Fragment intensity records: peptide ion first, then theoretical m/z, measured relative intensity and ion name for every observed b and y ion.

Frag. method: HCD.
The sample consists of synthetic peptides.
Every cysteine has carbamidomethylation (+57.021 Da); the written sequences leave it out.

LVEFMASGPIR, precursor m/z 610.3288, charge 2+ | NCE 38
[175.1190,18%] (y1)
[213.1598,57%] (b2)
[342.2024,21%] (b3)
[385.2558,7%] (y3)
[442.2773,23%] (y4)
[489.2708,3%] (b4)
[529.3093,46%] (y5)
[600.3464,74%] (y6)
[731.3868,65%] (y7)
[878.4553,67%] (y8)
[1007.4979,100%] (y9)
[1106.5663,9%] (y10)

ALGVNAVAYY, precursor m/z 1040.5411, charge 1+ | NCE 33
[182.0812,4%] (y1)
[185.1284,17%] (b2)
[242.1499,47%] (b3)
[341.2183,22%] (b4)
[345.1445,15%] (y2)
[455.2613,45%] (b5)
[526.2984,100%] (b6)
[625.3668,39%] (b7)
[696.4039,19%] (b8)

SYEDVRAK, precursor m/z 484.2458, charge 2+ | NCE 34
[147.1128,11%] (y1)
[218.1499,2%] (y2)
[251.1026,24%] (b2)
[359.1981,4%] (y6^2+)
[374.2510,8%] (y3)
[380.1452,3%] (b3)
[440.7298,18%] (y7^2+)
[473.3195,67%] (y4)
[495.1722,2%] (b4)
[588.3464,49%] (y5)
[717.3890,100%] (y6)
[750.3417,2%] (b6)
[821.3788,2%] (b7)
[880.4523,6%] (y7)

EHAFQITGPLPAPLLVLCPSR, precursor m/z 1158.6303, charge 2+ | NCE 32
[175.1190,30%] (y1)
[267.1088,66%] (b2)
[338.1459,97%] (b3)
[359.2037,26%] (y3)
[485.2143,38%] (b4)
[519.2344,23%] (y4)
[613.2729,69%] (b5)
[632.3185,18%] (y5)
[680.3564,15%] (b13^2+)
[726.3569,74%] (b6)
[731.3868,11%] (y6)
[827.4046,18%] (b7)
[844.4709,11%] (y7)
[884.4261,18%] (b8)
[1054.6078,52%] (y9)
[1094.5629,30%] (b10)
[1222.6976,93%] (y11)
[1335.7817,11%] (y12)
[1432.8345,80%] (y13)
[1472.7897,7%] (b14)
[1489.8560,89%] (y14)
[1590.9036,100%] (y15)
[1703.9877,31%] (y16)
[1979.1146,18%] (y18)

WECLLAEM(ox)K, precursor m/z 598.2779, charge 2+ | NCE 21
[147.1128,4%] (y1)
[294.1482,12%] (y2)
[316.1292,66%] (b2)
[423.1908,13%] (y3)
[440.7170,11%] (y7^2+)
[476.1598,20%] (b3)
[494.2279,37%] (y4)
[505.2383,2%] (y8^2+)
[589.2439,18%] (b4)
[607.3120,32%] (y5)
[702.3279,16%] (b5)
[720.3961,23%] (y6)
[773.3651,8%] (b6)
[880.4267,100%] (y7)
[902.4077,4%] (b7)
[1009.4693,18%] (y8)
[1049.4431,3%] (b8)

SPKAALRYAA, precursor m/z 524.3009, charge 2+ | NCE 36
[161.0921,2%] (y2)
[185.0921,13%] (b2)
[313.1870,6%] (b3)
[362.7269,2%] (b7^2+)
[384.2242,6%] (b4)
[432.2585,18%] (y8^2+)
[455.2613,2%] (b5)
[479.7771,2%] (b9^2+)
[480.2565,4%] (y4)
[480.7849,12%] (y9^2+)
[593.3406,13%] (y5)
[664.3777,43%] (y6)
[724.4464,1%] (b7)
[735.4148,100%] (y7)
[863.5098,44%] (y8)
[960.5625,2%] (y9)

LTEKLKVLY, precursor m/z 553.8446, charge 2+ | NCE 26
[182.0812,46%] (y1)
[215.1390,43%] (b2)
[295.1652,49%] (y2)
[344.1816,4%] (b3)
[357.2314,1%] (b6^2+)
[382.2574,1%] (y6^2+)
[394.2336,4%] (y3)
[406.7657,13%] (b7^2+)
[446.7787,24%] (y7^2+)
[463.3077,100%] (b8^2+)
[497.3026,65%] (y8^2+)
[522.3286,15%] (y4)
[585.3607,19%] (b5)
[635.4127,20%] (y5)
[713.4556,16%] (b6)
[763.5076,25%] (y6)
[812.5240,82%] (b7)
[892.5502,46%] (y7)
[925.6081,31%] (b8)
[993.5979,15%] (y8)

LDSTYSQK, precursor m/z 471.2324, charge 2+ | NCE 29
[147.1128,8%] (y1)
[229.1183,47%] (b2)
[275.1714,5%] (y2)
[316.1503,4%] (b3)
[362.2034,19%] (y3)
[525.2667,22%] (y4)
[626.3144,15%] (y5)
[713.3464,100%] (y6)
[828.3734,74%] (y7)

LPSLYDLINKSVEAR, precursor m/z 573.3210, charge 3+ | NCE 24
[211.1441,21%] (b2)
[246.1561,12%] (y2)
[298.1761,6%] (b3)
[375.1987,3%] (y3)
[402.2221,6%] (y7^2+)
[474.2671,3%] (y4)
[515.3062,15%] (y9^2+)
[561.2991,18%] (y5)
[572.8196,9%] (y10^2+)
[574.3235,47%] (b5)
[654.3513,32%] (y11^2+)
[689.3505,6%] (b6)
[710.8934,18%] (y12^2+)
[736.9034,3%] (b13^2+)
[754.4094,100%] (y13^2+)
[802.4345,6%] (b7)
[802.9358,62%] (y14^2+)
[803.4370,68%] (y7)
[915.5186,3%] (b8)

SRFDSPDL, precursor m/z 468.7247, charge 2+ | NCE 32
[132.1019,34%] (y1)
[244.1404,8%] (b2)
[247.1288,2%] (y2)
[297.1375,3%] (b5^2+)
[344.1816,12%] (y3)
[345.6639,2%] (b6^2+)
[391.2088,2%] (b3)
[431.2137,2%] (y4)
[506.2358,54%] (b4)
[593.2678,90%] (b5)
[805.3475,100%] (b7)

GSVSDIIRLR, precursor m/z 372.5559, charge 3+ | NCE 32
[145.0608,5%] (b2)
[175.1190,10%] (y1)
[279.1977,2%] (y4^2+)
[288.2030,3%] (y2)
[335.7398,39%] (y5^2+)
[393.2532,9%] (y6^2+)
[436.7693,100%] (y7^2+)
[444.3041,2%] (y3)
[486.3035,38%] (y8^2+)
[529.8195,2%] (y9^2+)
[557.3882,2%] (y4)
[872.5312,1%] (y7)

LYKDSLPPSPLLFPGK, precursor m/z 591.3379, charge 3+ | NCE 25
[277.1547,4%] (b2)
[301.1870,13%] (y3)
[360.7000,2%] (b6^2+)
[386.2418,39%] (y7^2+)
[409.2263,16%] (b7^2+)
[448.2554,7%] (y4)
[457.7527,4%] (b8^2+)
[478.2842,5%] (y9^2+)
[501.2687,6%] (b9^2+)
[520.2766,2%] (b4)
[526.8106,100%] (y10^2+)
[561.3395,9%] (y5)
[607.3086,5%] (b5)
[674.4236,6%] (y6)
[720.3926,55%] (b6)
[748.4296,5%] (y14^2+)
[771.4763,36%] (y7)
[817.4454,4%] (b7)
[829.9612,3%] (y15^2+)
[858.5084,11%] (y8)
[955.5612,38%] (y9)
[1001.5302,11%] (b9)
[1052.6139,4%] (y10)